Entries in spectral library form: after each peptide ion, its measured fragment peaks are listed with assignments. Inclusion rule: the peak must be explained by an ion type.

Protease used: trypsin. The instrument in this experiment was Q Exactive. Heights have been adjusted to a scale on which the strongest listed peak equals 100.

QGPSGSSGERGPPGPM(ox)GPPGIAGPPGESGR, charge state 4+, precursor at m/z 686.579
1234.548 (8) [b14-NH3+];
1094.559 (18) [y12+];
997.502 (5) [y11+];
893.398 (7) [b20-H2O++];
827.401 (38) [y9+];
776.844 (14) [b17++];
767.839 (13) [b17-H2O++];
756.364 (52) [y8+];
739.334 (8) [y8-NH3+];
699.342 (48) [y7+];
682.319 (6) [prec-NH3++++];
626.291 (22) [b14++];
617.284 (17) [b14-H2O++];
602.289 (100) [y6+];
585.264 (5) [y6-NH3+];
505.237 (24) [y5+];
448.215 (5) [y4+];
410.167 (7) [b5-NH3+];
350.175 (54) [y7++];
319.172 (19) [y3+];
309.156 (12) [internal-GPPG];
302.117 (5) [internal-GPM(ox)];
301.648 (23) [y6++];
284.124 (5) [internal-PGE];
283.140 (5) [b3+];
252.134 (23) [internal-GPP];
226.118 (6) [internal-AGP];
195.113 (6) [internal-PP];
186.087 (9) [b2+];
175.119 (11) [y1+];
168.077 (9) [b2-H2O+];
158.093 (11) [a2+];
155.082 (57) [internal-GP];
129.066 (5) [internal-AG];
127.087 (51) [internal-GP-CO];
101.071 (6) [a1+]
Confidence: very strong